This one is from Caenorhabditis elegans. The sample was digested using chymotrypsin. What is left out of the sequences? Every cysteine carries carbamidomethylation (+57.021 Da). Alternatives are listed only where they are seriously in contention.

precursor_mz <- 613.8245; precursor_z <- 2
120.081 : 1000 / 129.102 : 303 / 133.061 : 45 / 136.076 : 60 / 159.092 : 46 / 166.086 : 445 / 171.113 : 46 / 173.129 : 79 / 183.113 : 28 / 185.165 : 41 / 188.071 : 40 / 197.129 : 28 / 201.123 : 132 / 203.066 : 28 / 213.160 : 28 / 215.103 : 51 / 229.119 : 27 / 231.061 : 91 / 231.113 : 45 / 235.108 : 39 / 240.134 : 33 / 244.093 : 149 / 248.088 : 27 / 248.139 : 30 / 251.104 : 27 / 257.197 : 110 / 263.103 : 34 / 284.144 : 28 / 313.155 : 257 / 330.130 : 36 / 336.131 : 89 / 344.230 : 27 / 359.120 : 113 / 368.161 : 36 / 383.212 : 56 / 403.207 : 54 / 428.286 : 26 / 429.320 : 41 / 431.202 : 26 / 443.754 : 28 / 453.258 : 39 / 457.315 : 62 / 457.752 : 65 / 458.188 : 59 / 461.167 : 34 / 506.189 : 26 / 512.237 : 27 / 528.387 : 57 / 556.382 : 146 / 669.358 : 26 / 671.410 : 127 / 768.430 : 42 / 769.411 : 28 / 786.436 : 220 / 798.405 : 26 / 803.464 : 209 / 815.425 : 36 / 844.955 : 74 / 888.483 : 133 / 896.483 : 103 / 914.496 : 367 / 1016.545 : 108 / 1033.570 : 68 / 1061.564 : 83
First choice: KKSIVDDQFF
Confidence: 99%
Molecular formula: C57H87N13O17
Monoisotopic mass: 1225.6343 Da
Cleavages seen: 8 of 9
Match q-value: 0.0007
Organism: Caenorhabditis elegans
Precursor neutral mass: 1225.634 Da
Order taken from the database: none
Fragment ions:
imm F: 120.081
y1: 166.086
internal-SI-CO: 173.129
internal-SI-H2O: 183.113
internal-IV-CO: 185.165
internal-SI: 201.123
internal-DD-CO: 203.066
internal-IV: 213.160
internal-VD: 215.103
internal-DD: 231.061
internal-DQ: 244.093
b2: 257.197
y2: 313.155
internal-VDD: 330.130
b3: 344.230
internal-DDQ: 359.120
internal-KSIV: 428.286
a4: 429.320
b4: 457.315
b8^2: 457.752
internal-VDDQ: 458.188
internal-DDQF: 506.189
a5: 528.387
b5: 556.382
b6: 671.410
b7-H2O: 768.430
b7-NH3: 769.411
b7: 786.436
b8-H2O: 896.483
b8: 914.496
a9: 1033.570
b9: 1061.564